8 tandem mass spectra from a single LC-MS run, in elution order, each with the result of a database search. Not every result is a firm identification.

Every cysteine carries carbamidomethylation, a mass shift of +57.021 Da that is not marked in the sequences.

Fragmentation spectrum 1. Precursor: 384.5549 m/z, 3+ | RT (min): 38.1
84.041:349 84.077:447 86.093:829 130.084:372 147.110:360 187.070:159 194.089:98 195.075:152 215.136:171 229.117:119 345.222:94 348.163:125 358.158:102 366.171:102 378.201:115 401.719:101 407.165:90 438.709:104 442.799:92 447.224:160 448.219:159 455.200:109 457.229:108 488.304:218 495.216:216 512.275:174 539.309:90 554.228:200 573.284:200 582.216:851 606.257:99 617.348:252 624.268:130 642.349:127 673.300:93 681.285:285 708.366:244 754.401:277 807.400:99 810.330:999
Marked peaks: 345.222 (y3); 539.309 (y5); 512.275 (y9^2+); 447.224 (y8-NH3^2+)
Best candidate: KLELEGHAVR 90%
Modified residues: none
Chemical formula: C50H86N16O15
Calculated mass: 1150.6459 Da
Matched intensity: 6%
Measured neutral mass: 1150.643 Da
Residues the ladder does not order: L2-E5, G6-H7, A8-R10

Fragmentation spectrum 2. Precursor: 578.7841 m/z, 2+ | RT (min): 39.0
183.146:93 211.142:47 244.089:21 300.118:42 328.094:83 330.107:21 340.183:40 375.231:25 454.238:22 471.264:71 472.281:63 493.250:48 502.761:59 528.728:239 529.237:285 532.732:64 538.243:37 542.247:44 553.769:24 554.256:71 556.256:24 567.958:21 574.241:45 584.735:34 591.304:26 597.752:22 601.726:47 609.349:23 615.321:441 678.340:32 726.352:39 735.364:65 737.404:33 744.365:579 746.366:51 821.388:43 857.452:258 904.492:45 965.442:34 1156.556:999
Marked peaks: 471.264 (y4); 615.321 (y6); 744.365 (y7); 857.452 (y8); 300.118 (b3); 542.247 (b5); 454.238 (y4-NH3); 726.352 (y7-H2O); 1156.556 (p)
Best candidate: SDPLEGSPQAR 90%
Modified residues: none
Chemical formula: C47H77N15O19
Calculated mass: 1155.5520 Da
Matched intensity: 59%
Measured neutral mass: 1155.554 Da
Residues the ladder does not order: S1-P3, G6-S7, P8-R11

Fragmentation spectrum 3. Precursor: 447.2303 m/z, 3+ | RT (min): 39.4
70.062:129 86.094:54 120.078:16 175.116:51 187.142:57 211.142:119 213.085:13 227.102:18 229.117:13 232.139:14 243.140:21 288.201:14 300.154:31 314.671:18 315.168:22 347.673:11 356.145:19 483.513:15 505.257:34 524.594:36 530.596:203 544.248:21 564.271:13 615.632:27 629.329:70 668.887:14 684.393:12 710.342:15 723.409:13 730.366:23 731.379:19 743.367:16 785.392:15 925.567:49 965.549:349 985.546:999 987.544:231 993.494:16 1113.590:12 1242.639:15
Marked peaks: 175.116 (y1); 288.201 (y2); 629.329 (y5); 315.168 (y5^2+); 743.367 (y6); 1113.590 (y9); 1242.639 (y10); 227.102 (b2); 356.145 (b3); 347.673 (b6-NH3^2+); 86.094 (L/I immonium)
Best candidate: PEEIKNPDELR 90%
Modified residues: none
Chemical formula: C57H94N16O21
Calculated mass: 1338.6779 Da
Matched intensity: 11%
Measured neutral mass: 1338.669 Da
Residues the ladder does not order: I4-K5, P7-E9

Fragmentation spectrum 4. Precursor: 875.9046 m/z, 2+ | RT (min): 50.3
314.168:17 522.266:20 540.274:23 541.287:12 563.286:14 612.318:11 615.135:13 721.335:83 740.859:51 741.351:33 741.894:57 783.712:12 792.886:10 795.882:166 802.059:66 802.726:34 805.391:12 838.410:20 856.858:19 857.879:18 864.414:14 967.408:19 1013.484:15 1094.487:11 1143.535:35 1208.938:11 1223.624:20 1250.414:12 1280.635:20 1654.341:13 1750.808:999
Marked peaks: 1013.484 (y9); 1223.624 (y11); 612.318 (y11^2+); 1280.635 (y12); 1750.808 (p)
Best candidate: EDPEGPIEIEGSTYSK 60%; anything else 40%
Measured neutral mass: 1749.795 Da

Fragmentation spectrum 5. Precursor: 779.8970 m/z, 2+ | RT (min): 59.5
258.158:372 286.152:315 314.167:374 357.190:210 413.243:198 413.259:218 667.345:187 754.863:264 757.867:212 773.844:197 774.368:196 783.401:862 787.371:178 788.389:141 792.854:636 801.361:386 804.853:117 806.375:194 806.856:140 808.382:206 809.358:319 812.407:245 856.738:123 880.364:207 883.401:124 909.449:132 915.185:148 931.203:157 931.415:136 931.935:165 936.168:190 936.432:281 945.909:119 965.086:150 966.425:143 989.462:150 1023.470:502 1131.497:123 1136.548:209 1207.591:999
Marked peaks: 314.167 (b3); 413.243 (b4)
Best candidate: DVVVPQSLQEAMSR 60%; anything else 40%
Measured neutral mass: 1557.779 Da

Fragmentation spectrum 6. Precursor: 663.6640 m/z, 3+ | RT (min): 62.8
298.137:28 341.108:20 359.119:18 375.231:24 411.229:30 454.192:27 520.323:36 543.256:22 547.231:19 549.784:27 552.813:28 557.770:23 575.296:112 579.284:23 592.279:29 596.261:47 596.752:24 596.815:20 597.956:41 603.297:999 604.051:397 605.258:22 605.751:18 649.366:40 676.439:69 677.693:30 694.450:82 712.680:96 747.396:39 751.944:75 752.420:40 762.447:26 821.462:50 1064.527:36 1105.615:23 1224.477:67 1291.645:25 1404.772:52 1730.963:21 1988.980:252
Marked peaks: 520.323 (y4); 649.366 (y5); 762.447 (y6); 605.258 (b13-H2O^2+); 605.751 (b13-NH3^2+); 1988.980 (p)
Best candidate: EKPWSGGGNAGDALEVFVR 60%; anything else 40%
Measured neutral mass: 1987.970 Da

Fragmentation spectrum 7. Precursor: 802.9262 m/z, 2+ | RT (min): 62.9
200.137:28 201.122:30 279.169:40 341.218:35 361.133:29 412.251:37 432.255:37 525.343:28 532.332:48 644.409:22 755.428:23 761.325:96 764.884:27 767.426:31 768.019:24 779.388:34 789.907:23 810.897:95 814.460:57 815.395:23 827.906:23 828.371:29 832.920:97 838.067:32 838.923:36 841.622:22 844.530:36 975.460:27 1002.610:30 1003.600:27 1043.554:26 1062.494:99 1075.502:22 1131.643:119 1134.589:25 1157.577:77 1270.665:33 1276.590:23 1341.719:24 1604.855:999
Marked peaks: 432.255 (y4); 644.409 (y6); 844.530 (y8); 1002.610 (y10); 1131.643 (y11); 361.133 (b4); 761.325 (b8); 1341.719 (y13-H2O); 1604.855 (p)
Best candidate: SGTDIESASILVSIGR 90%
Modified residues: none
Chemical formula: C67H117N19O26
Calculated mass: 1603.8417 Da
Matched intensity: 54%
Measured neutral mass: 1603.838 Da
Residues the ladder does not order: S1-D4, S7-A8, S9-I10, L11-V12, S13-R16

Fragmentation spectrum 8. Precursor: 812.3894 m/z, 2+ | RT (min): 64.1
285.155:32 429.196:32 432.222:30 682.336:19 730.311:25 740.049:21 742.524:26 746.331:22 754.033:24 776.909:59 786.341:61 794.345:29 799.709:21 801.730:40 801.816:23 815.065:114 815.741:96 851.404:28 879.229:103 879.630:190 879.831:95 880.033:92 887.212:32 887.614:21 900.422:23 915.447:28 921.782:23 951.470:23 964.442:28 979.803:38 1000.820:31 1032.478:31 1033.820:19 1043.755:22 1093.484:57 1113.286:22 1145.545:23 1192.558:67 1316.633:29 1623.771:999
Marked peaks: 746.331 (y7); 964.442 (y9); 1093.484 (y10); 1192.558 (y11); 285.155 (b3); 432.222 (b4); 1623.771 (p)
Best candidate: GNLFVEFADPDSNAK 90%
Modified residues: none
Chemical formula: C72H106N18O25
Calculated mass: 1622.7577 Da
Matched intensity: 46%
Measured neutral mass: 1622.764 Da
Residues the ladder does not order: G1-L3, F7-A8, D9-K15

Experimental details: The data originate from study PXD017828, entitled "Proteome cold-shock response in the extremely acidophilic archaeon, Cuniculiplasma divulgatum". Origin (species): Cuniculiplasma divulgatum. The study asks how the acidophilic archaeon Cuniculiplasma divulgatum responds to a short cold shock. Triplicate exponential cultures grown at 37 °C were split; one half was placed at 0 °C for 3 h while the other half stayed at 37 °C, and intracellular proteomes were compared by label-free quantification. Sample details: strain: S5 (JCM 30642T); material: cells; medium: modified DSMZ medium 88. Enzymatic digestion was performed using trypsin.